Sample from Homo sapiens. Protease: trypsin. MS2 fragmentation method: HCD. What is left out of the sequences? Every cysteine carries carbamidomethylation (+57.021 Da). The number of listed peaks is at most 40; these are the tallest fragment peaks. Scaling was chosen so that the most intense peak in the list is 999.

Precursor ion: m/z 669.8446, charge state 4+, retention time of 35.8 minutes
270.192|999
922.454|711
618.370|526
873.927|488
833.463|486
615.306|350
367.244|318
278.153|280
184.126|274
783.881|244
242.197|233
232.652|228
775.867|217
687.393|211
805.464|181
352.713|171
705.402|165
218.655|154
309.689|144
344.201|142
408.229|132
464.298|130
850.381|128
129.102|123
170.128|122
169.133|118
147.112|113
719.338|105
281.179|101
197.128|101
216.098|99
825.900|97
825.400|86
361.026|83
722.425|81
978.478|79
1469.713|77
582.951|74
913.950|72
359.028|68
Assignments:
m/z 147.112: y1
m/z 278.153: y2
m/z 850.381: y7
m/z 775.867: y13++
m/z 825.400: y14++
m/z 873.927: y15++
m/z 582.951: y15+++
m/z 922.454: y16++
m/z 615.306: y16+++
m/z 270.192: b2
m/z 367.244: b3
m/z 184.126: b3++
m/z 464.298: b4
m/z 232.652: b4++
m/z 281.179: b5++
m/z 618.370: b6
m/z 309.689: b6++
m/z 705.402: b7
m/z 833.463: b8
m/z 129.102: y1-H2O
m/z 687.393: b7-H2O
m/z 344.201: b7-H2O++
m/z 408.229: b8-H2O++
m/z 242.197: a2
m/z 805.464: a8
m/z 169.133: PV-CO internal
m/z 197.128: PV internal
m/z 216.098: SQ internal
m/z 825.900: y14++ 13C
First choice: RIPPPGSQPPVLNTSREPSQMEMK
Est. probability: 0.99
Alternatives: none found
Modifications: none
Precursor mass error: -1.1 ppm
Species: Homo sapiens
Observed mass: 2675.349 Da